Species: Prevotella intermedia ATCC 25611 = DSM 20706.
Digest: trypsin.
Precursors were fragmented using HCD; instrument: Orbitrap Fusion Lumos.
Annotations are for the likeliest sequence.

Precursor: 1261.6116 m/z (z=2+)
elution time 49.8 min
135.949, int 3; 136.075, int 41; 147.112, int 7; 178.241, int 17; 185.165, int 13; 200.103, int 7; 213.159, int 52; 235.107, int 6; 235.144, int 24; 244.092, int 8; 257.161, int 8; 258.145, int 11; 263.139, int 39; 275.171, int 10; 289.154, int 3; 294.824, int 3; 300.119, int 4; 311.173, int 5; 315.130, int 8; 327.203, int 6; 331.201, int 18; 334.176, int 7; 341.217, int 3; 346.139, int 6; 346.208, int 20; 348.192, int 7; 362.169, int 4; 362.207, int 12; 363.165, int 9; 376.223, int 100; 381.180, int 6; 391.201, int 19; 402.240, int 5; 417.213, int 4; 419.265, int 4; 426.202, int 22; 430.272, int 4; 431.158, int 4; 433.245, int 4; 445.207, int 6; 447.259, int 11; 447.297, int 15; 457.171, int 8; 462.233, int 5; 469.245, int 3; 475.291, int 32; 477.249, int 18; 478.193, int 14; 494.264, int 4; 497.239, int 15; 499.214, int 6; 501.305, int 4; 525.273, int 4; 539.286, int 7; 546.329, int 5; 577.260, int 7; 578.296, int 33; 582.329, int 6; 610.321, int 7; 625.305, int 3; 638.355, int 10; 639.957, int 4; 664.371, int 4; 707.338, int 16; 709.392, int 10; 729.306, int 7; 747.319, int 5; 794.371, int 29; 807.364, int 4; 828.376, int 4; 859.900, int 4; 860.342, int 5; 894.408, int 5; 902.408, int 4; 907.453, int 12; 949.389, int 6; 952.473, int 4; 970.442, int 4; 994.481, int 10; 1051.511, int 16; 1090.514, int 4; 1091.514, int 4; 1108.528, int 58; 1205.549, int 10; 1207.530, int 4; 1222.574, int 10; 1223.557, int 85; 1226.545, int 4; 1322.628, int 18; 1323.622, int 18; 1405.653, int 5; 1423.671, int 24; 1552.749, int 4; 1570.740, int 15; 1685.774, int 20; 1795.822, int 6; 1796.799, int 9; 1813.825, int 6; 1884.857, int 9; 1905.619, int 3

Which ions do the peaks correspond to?
147.112,y1
275.171,y2
346.208,y3
477.249,y4
578.296,y5
707.338,y6
794.371,y7
907.453,y8
994.481,y9
1051.511,y10
1108.528,y11
1223.557,y12
1322.628,y13
1423.671,y14
1570.740,y15
1685.774,y16
1813.825,y17
1884.857,y18
213.159,b2
376.223,b3
475.291,b4
638.355,b5
709.392,b6
952.473,b8
257.161,y2-H2O
258.145,y2-NH3
1090.514,y11-H2O
1205.549,y12-H2O
1405.653,y14-H2O
1795.822,y17-H2O
1796.799,y17-NH3
185.165,a2
447.297,a4
200.103,int AQ
235.107,int YA
235.144,int VY-CO
244.092,int QD
263.139,int VY
315.130,int AQD
334.176,int VYA
348.192,int FTV
362.207,int VYV
363.165,int YAQ
426.202,int YVY
462.233,int VYAQ
478.193,int YAQD
497.239,int YVYA
525.273,int VYVY
136.075,imm Y
1091.514,y11-H2O+i
1323.622,y13+i

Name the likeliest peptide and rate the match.
1. LVYVYAQDFTVN(+0.98)GGSLSETMAQK: almost certain, 99%

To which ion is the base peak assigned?
You are looking at b3 at m/z 376.223, which corresponds to the first 3 residues (LVY), charge 1+.

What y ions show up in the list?
y1, y2, y3, y4, y5, y6, y7, y8, y9, y10, y11, y12, y13, y14, y15, y16, y17 and y18.

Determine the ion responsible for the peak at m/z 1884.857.
That peak, m/z 1884.857, is y18: the last 18 residues (AQDFTVNGGSLSETMAQK), charge 1+.